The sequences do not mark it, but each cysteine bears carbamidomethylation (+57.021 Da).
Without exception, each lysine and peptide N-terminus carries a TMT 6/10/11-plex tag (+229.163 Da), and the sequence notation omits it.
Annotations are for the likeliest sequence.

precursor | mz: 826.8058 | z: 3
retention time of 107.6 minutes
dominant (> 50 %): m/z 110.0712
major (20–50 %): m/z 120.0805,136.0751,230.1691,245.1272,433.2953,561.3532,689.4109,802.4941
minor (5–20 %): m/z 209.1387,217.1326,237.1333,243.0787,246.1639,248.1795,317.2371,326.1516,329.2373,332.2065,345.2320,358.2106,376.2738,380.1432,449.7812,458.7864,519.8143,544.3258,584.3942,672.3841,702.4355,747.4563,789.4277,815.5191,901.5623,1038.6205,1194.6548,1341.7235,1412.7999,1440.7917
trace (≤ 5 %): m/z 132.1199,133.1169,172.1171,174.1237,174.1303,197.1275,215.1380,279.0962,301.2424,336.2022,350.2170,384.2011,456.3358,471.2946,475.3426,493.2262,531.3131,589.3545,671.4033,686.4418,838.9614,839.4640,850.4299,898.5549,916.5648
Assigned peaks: imm. H (110.0712), imm. F (120.0805), imm. Y (136.0751), internal LT-H2O (197.1275), internal VH-CO (209.1387), internal LT (215.1380), whole tag (230.1691), internal VH (237.1333), internal YD (279.0962), a1 (301.2424), b1 (329.2373), internal VHV (336.2022), internal HVI (350.2170), y1 (376.2738), internal TYD (380.1432), internal FVH (384.2011), y2 (433.2953), internal LTYD (493.2262), y7(2+) (519.8143), y3-NH3 (544.3258), y3 (561.3532), b3 (589.3545), y4-H2O (671.4033), y4-NH3 (672.3841), y4 (689.4109), b4 (702.4355), b11(2+) (789.4277), y5 (802.4941), b5 (815.5191), b12(2+) (838.9614), b12(2+) M+1 (839.4640), b6-H2O (898.5549), y6 (901.5623), b6 (916.5648), y7 (1038.6205), b8 (1194.6548), b9 (1341.7235), a10 (1412.7999), b10 (1440.7917)
Ranking:
1. VP[Oxidation]FILTYDFVHVIQQGK - moderate, 70%
Neutral mass: 2477.396 Da

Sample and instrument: Derived from Mus musculus. Experimental condition: material: CD4+ T cell blasts; extract: streptavidin affinity purification; mixed: p110δ-AviTag vs control pull-down, unstimulated vs TCR-stimulated. Enzymatic digestion was performed using trypsin. Peptides were fragmented with HCD and the spectra were recorded on Q Exactive Plus.